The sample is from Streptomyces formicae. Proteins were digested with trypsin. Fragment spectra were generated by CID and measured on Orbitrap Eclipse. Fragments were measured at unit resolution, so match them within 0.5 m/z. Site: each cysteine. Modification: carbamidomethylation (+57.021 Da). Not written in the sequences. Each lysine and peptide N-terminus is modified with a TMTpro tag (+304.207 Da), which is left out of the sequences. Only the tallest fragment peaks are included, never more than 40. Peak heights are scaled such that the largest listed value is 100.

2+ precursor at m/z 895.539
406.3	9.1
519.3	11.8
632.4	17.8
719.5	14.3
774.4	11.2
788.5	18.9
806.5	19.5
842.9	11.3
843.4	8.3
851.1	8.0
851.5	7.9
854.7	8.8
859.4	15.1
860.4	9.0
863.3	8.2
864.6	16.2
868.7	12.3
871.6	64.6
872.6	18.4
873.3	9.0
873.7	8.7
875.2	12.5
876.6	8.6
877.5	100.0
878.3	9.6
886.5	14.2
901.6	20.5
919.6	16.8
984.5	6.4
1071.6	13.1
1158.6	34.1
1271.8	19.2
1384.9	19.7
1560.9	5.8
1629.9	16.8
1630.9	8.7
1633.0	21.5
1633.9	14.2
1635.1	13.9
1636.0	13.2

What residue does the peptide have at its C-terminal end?
Arginine (R)

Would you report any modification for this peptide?
Modifications to report: none.

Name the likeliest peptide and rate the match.
TLLSSIPGAAVTSIR [very strong, 99%]

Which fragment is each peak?
b(1) = 406.3, b(2) = 519.3, b(3) = 632.4, b(4) = 719.5, y(8) = 774.4, b(5)-18 = 788.5, b(5) = 806.5, y(9) = 871.6, y(9) 13C = 872.6, parent-18(2+) = 886.5, b(6)-18 = 901.6, b(6) = 919.6, y(10) = 984.5, y(11) = 1071.6, y(12) = 1158.6, y(13) = 1271.8, y(14) = 1384.9

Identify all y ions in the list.
y8, y9, y10, y11, y12, y13 and y14.